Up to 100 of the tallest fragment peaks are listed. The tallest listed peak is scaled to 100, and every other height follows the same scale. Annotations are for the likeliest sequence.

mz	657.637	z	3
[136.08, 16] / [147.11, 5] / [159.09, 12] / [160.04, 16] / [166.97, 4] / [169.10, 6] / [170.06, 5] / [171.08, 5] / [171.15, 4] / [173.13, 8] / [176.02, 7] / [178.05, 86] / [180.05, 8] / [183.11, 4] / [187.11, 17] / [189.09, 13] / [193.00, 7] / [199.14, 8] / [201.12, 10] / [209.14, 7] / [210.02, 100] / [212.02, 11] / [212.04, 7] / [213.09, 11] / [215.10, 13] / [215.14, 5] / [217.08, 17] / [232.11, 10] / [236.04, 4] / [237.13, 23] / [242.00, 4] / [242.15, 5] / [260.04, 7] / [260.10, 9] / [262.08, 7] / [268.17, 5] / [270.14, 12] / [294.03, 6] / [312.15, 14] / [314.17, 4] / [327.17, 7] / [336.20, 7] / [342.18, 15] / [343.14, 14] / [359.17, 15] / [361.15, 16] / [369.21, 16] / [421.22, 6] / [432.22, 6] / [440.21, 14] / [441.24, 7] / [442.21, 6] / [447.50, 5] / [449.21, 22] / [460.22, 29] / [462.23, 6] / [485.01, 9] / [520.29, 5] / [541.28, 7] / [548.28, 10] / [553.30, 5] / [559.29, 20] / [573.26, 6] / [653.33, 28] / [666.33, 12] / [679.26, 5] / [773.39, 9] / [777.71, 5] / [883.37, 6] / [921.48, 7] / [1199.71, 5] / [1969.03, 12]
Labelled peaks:
mz,ion
342.18,y3
441.24,y4
653.33,y6
327.17,y6++
883.37,y8
201.12,b2
361.15,b3
460.22,b4
559.29,b5
773.39,b7
187.11,y2-H2O
183.11,b2-H2O
343.14,b3-H2O
442.21,b4-H2O
541.28,b5-H2O
173.13,a2
432.22,a4
312.15,int PDV
314.17,int VVD
336.20,int VHV
359.17,int C(cam)VV
449.21,int PDVH
548.28,int PDVHV
Likeliest peptide: VTC(cam)VVVDVSEDDPDVHVS (prob. 0.99)
Theoretical neutral mass: 1969.8939 Da | Explained intensity: 33% | Bonds covered: 9 of 17 | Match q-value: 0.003 | Observed mass: 1969.889 Da

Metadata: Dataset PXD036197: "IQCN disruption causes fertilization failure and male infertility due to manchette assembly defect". The specimen is from Mus musculus. Experimental condition: strain: C57BL/6J; material: testis; time: 8 weeks of age; extract: calmodulin immunoprecipitation eluate. Cleavage enzyme: trypsin. Analysis was carried out on Q Exactive HF. Fragments with a clear isotope pattern were recalculated as singly charged ions.